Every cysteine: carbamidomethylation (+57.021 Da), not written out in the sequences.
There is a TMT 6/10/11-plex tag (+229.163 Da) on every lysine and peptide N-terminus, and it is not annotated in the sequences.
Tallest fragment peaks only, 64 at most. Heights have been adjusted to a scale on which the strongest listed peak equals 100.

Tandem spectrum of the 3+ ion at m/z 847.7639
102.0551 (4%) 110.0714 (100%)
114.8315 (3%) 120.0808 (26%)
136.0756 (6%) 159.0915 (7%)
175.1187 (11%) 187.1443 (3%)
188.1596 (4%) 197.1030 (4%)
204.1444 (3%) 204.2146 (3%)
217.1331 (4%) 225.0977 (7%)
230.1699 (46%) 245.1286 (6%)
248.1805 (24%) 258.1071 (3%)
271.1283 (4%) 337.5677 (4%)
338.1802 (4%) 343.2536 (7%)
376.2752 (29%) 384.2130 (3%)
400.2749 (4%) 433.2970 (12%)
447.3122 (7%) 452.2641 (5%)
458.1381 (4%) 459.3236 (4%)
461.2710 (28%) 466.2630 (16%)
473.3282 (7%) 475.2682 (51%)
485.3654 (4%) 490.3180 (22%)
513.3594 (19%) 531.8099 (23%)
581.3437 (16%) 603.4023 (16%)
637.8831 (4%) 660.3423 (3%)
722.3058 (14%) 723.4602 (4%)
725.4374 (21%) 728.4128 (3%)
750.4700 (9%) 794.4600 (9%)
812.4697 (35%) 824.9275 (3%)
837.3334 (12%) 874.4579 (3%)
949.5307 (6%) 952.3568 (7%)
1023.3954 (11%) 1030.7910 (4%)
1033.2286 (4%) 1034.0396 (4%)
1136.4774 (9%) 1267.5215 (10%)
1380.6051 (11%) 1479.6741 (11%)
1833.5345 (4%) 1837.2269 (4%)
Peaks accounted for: y1 = 175.1187; y6 = 722.3058; y7 = 837.3334; y8 = 952.3568; y9 = 1023.3954; y10 = 1136.4774; y11 = 1267.5215; y12 = 1380.6051; y13 = 1479.6741; b1 = 343.2536; b2 = 400.2749; b3 = 513.3594; b5 = 725.4374; b6 = 812.4697; b7 = 949.5307; b7++ = 475.2682; b8++ = 531.8099; b9++ = 581.3437; b10++ = 637.8831; b6-H2O = 794.4600; b7-H2O++ = 466.2630; a3 = 485.3654; int(SH-CO) = 197.1030; int(SH) = 225.0977; int(SHI) = 338.1802; imm(H) = 110.0714; tag ion = 230.1699
Candidate: LGIPDSHIVLMLADDMACNAR (near certain, 99%)
PTMs: only the fixed ones
Monoisotopic mass: 2540.2752 Da
Matched intensity: 62%
Backbone bonds with an ion: 15 of 20
Neutral mass: 2540.270 Da
Residues whose order the peaks leave open: P4-D5, M16-A20

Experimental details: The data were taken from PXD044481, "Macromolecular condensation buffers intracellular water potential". Species: Mus musculus. Digestion: trypsin. MS2 spectra: HCD, acquired on Q Exactive.